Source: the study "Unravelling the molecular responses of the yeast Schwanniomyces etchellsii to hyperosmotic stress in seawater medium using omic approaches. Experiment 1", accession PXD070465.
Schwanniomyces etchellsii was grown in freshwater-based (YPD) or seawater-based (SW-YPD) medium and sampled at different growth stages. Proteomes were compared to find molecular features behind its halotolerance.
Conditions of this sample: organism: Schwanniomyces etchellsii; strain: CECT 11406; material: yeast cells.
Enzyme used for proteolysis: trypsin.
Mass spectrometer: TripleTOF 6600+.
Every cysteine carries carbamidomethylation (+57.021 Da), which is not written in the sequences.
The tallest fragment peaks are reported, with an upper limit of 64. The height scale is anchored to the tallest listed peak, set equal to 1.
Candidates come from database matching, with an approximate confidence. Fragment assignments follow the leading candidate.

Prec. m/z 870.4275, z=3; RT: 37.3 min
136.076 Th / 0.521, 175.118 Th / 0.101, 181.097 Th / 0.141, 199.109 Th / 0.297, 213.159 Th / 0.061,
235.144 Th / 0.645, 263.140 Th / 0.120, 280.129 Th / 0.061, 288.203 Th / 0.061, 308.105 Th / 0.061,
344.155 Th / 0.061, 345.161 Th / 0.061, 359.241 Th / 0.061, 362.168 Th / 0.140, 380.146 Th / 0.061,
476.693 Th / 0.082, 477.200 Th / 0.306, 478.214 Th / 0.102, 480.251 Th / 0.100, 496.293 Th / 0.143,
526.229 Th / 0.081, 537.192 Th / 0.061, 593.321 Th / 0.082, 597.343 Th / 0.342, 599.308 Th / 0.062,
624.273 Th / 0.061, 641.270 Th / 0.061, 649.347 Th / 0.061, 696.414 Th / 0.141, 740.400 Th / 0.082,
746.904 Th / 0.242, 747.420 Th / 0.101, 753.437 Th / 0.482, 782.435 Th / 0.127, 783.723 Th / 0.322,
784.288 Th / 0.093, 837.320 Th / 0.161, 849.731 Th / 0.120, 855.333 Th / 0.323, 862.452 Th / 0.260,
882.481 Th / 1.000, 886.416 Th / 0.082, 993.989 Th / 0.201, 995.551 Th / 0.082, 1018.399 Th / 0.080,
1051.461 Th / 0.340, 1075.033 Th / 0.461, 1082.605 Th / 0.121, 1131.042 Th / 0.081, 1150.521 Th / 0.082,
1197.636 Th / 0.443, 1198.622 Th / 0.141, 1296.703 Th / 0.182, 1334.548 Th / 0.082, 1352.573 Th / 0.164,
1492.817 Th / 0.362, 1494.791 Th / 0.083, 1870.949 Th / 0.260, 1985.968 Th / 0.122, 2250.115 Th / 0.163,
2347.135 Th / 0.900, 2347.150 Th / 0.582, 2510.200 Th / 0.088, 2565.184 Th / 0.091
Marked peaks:
y1: 175.118
y2: 288.203
y3: 359.241
y4: 496.293
y5: 597.343
y6: 696.414
y7: 753.437
y8: 882.481
y9: 995.551
y10: 1082.605
y11: 1197.636
y11++: 599.308
y12: 1296.703
y14: 1492.817
y14++: 746.904
y15++: 782.435
y16++: 862.452
y17: 1870.949
y18: 1985.968
y19++: 1075.033
y20: 2250.115
y21: 2347.135
y22: 2510.200
b2: 263.140
a2: 235.144
internal PT-H2O: 181.097
internal PT: 199.109
internal FC: 308.105
internal TYD: 380.146
internal PTYD: 477.200
imm. Y: 136.076
Putative peptide: VYPTYDFCAPVVDSIEGVTHALR
P(correct): 0.99
Modified residues: only the fixed ones
Matched intensity: 66%
Cleavages seen: 21 of 22
Measured neutral mass: 2608.261 Da
Order taken from the database: P10-V11